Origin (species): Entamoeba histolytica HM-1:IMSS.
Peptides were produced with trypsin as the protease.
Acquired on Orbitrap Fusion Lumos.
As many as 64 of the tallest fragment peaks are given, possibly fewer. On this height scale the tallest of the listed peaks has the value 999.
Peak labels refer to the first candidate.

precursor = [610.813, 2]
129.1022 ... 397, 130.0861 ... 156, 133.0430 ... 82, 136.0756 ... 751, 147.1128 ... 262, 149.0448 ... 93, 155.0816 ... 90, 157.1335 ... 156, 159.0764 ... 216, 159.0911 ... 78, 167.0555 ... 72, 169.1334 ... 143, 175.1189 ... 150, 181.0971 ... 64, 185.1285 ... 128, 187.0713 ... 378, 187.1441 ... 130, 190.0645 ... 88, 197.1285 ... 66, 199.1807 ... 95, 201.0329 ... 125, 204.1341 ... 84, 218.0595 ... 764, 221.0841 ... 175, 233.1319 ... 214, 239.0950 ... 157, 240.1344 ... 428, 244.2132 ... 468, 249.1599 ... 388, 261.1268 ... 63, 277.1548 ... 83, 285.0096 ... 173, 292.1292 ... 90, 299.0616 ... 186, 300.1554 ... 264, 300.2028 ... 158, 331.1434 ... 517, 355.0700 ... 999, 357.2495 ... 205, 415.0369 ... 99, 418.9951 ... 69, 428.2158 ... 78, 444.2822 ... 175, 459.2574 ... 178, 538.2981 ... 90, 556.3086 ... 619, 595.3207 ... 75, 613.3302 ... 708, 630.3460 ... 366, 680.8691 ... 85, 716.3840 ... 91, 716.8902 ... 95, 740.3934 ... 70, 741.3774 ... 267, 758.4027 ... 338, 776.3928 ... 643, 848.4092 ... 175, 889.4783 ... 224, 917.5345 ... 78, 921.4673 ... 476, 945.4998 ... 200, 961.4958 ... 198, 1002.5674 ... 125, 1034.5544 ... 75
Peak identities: 147.1128 -> y1, 357.2495 -> y3, 444.2822 -> y4, 630.3460 -> y6, 758.4027 -> y7, 921.4673 -> y8, 1034.5544 -> y9, 187.0713 -> b2, 300.1554 -> b3, 129.1022 -> y1-H2O, 130.0861 -> y1-NH3, 740.3934 -> y7-H2O, 741.3774 -> y7-NH3, 159.0764 -> a2, 136.0756 -> immonium Y
Putative peptide: DALYQGESPLK
Reliability: 0.99
Mods: none; Molecular formula: C54H85N13O19; Monoisotopic mass: 1219.6085 Da; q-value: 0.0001; Source protein: Tetratricopeptide repeat protein (EHI_183540, C4M733); Residues: 201-211; Precursor neutral mass: 1219.611 Da